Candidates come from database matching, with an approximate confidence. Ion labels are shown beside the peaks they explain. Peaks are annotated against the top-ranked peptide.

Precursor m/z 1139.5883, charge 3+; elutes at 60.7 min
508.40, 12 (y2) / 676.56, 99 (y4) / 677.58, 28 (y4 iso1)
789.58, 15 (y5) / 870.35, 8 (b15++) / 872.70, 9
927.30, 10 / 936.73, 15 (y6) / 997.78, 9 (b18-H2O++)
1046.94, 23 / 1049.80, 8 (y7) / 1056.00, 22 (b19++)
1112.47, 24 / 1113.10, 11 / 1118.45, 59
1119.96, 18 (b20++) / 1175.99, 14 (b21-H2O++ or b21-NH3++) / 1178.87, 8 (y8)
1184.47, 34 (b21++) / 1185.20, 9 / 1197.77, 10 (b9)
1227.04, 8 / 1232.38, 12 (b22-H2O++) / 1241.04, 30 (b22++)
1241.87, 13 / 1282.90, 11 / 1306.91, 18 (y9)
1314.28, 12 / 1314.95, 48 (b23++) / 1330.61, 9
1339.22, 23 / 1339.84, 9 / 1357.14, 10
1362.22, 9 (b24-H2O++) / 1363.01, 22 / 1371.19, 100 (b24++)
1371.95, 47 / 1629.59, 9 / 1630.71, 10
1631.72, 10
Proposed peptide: [TMTpro]-GGPPGQFHDNAN[Deamidated]GGQNGTVQEIM[Oxidation]IPAGK[TMTpro] (prob. 0.50); or [TMTpro]-GGPPGQFHDNANGGQN[Deamidated]GTVQEIM[Oxidation]IPAGK[TMTpro] (prob. 0.20); or [TMTpro]-GGPPGQFHDN[Deamidated]ANGGQNGTVQEIM[Oxidation]IPAGK[TMTpro] (prob. 0.10)
The site of the modification is ambiguous.
Measured neutral mass: 3415.743 Da

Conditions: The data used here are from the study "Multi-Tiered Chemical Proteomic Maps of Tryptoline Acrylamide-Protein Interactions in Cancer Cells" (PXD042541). Derived from Homo sapiens. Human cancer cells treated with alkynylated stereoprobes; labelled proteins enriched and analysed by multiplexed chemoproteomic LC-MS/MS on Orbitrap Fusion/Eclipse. enzyme=trypsin. Precursors were fragmented using CID. Expect fragment mass errors of up to 0.5 m/z.